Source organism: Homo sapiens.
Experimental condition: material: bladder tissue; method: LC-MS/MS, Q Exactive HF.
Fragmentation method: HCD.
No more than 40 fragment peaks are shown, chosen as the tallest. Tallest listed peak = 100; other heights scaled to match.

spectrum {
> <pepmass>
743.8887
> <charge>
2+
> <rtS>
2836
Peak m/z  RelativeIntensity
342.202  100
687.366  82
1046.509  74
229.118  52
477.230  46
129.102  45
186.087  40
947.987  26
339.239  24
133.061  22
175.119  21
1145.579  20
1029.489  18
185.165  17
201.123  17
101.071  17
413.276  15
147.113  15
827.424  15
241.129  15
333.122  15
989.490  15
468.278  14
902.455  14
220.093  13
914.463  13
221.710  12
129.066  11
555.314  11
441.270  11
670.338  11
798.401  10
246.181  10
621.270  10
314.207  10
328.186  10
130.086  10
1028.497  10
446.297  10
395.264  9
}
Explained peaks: 101.071 -> imm(Q), 133.061 -> y1+, 201.123 -> a2+, 220.093 -> y2+, 229.118 -> b2+, 314.207 -> a3+, 328.186 -> internal DLV, 339.239 -> internal PIK, 342.202 -> b3+, 413.276 -> a4+, 441.270 -> b4+, 468.278 -> internal PIKE, 477.230 -> y4+, 555.314 -> internal PIKES, 670.338 -> y6-NH3+, 687.366 -> y6+, 798.401 -> y7-NH3+, 902.455 -> y8+, 989.490 -> y9+, 1028.497 -> y10-H2O+, 1029.489 -> y10-NH3+, 1046.509 -> y10+, 1145.579 -> y11+
Match: LDLVGSSQPIKESN [0.99]
Mods: none
Molecular formula: C63H107N17O24
Precursor error: -3.1 ppm
Matched intensity: 68%
Backbone bonds with an ion: 9 of 13